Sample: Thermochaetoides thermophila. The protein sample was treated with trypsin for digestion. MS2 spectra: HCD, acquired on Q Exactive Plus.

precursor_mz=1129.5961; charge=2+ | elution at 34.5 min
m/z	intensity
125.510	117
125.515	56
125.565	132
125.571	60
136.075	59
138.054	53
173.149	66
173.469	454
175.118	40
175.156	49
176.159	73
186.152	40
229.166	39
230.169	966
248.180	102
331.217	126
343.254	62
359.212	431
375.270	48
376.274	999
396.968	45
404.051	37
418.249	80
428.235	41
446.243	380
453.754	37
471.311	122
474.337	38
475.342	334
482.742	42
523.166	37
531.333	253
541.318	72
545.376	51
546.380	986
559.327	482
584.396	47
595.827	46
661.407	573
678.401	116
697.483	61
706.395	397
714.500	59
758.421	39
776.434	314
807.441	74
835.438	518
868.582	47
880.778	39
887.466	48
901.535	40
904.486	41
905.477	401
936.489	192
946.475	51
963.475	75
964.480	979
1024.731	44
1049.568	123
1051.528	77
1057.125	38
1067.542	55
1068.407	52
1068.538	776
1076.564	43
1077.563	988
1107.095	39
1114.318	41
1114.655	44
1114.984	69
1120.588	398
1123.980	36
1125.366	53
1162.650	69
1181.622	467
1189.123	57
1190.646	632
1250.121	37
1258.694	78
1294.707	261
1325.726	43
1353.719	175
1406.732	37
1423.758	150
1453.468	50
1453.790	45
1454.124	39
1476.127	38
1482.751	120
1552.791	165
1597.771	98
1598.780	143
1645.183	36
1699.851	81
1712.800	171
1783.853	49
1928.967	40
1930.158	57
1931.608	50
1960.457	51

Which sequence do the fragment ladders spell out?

The precursor's neutral mass is 2257.178 Da, given m/z 1129.5961 and charge 2+.

With water plus a proton (19.018) as the starting point, the y ladder from the C-terminus reads:
y1 376.274: +357.256 = K(+229.16)
y2 475.342: +99.068 = V
y3 546.380: +71.038 = A
y4 661.407: +115.027 = D
y5 776.434: +115.027 = D
y6 905.477: +129.043 = E
y7 1068.538: +163.061 = Y
y8 1181.622: +113.084 = L/I
y9 1294.707: +113.085 = L/I
y10 1423.758: +129.051 = E
y11 1552.791: +129.033 = E
y12 1699.851: +147.060 = F
What remains between the final y ion and the whole peptide (MH+)? 558.33 = an unassigned stretch

We read the b series from the N-terminus, starting from a proton (1.007):
b1 359.212: +358.205 = E with the terminal +229.16
b2 446.243: +87.031 = S
b3 559.327: +113.084 = L/I
b4 706.395: +147.068 = F
b5 835.438: +129.043 = E
b6 964.480: +129.042 = E
b7 1077.563: +113.083 = L/I
b8 1190.646: +113.083 = L/I
b9 1353.719: +163.073 = Y
b10 1482.751: +129.032 = E
b11 1597.771: +115.020 = D
b12 1712.800: +115.029 = D
b13 1783.853: +71.053 = A
Remainder from the last b ion to MH+ minus water: 456.32 = a gap consistent with K(+229.16) + V

The matched peptide reads [TMT6plex]-ESLFEELLYEDDAVK[TMT6plex] and has a calculated mass of 2257.177 Da. These steps cannot tell L from I.

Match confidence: very strong, 99%
Assignments: [(376.274, "y1"), (475.342, "y2"), (546.380, "y3"), (661.407, "y4"), (776.434, "y5"), (905.477, "y6"), (1068.538, "y7"), (1181.622, "y8"), (1294.707, "y9"), (1423.758, "y10"), (1552.791, "y11"), (1699.851, "y12"), (359.212, "b1"), (446.243, "b2"), (559.327, "b3"), (706.395, "b4"), (835.438, "b5"), (964.480, "b6"), (1077.563, "b7"), (1190.646, "b8"), (1353.719, "b9"), (1482.751, "b10"), (1597.771, "b11"), (1712.800, "b12"), (1783.853, "b13"), (758.421, "y5-H2O"), (887.466, "y6-H2O"), (1406.732, "y10-NH3"), (428.235, "b2-H2O"), (541.318, "b3-H2O"), (946.475, "b6-H2O"), (331.217, "a1"), (418.249, "a2"), (531.333, "a3"), (678.401, "a4"), (807.441, "a5"), (936.489, "a6"), (1049.568, "a7"), (1162.650, "a8"), (1120.588, "precursor-H2O++"), (523.166, "internal-YEDD"), (136.075, "Imm-Y"), (230.169, "cleaved tag"), (1598.780, "b11 iso1")]